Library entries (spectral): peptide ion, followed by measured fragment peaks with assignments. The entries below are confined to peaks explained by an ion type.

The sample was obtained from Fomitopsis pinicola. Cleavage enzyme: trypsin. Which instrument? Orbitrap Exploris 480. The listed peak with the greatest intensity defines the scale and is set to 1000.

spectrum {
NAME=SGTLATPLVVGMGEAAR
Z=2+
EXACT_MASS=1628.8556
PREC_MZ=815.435
peak_mz,norm. int.,Ion
173.092,20,int AT
175.119,39,y1
183.149,25,int PL-28
185.129,21,int LA
185.165,29,int LV-28
187.144,19,int TL-28
211.145,38,int PL
213.160,18,int LV
215.139,20,int TL
218.114,20,a3
228.098,108,b3-18
246.108,141,b3
268.166,22,int TLA-18
272.124,26,int EAA
286.176,22,int TLA
310.212,35,int PLV
317.193,31,y3
329.146,18,int GEAA
331.198,28,a4
341.182,78,b4-18
359.194,32,b4
402.233,25,a5
412.218,84,b5-18
430.230,58,b5
513.266,107,b6-18
531.275,32,b6
550.301,26,y11(2+)
627.333,30,y13-18(2+)
634.297,21,y6
691.318,148,y7
790.387,184,y8
806.429,21,p-18(2+)
889.458,110,y9
1002.539,65,y10
1099.593,1000,y11
1200.640,277,y12
1253.662,38,y13-18
1271.679,158,y13
}
Estimated confidence: confident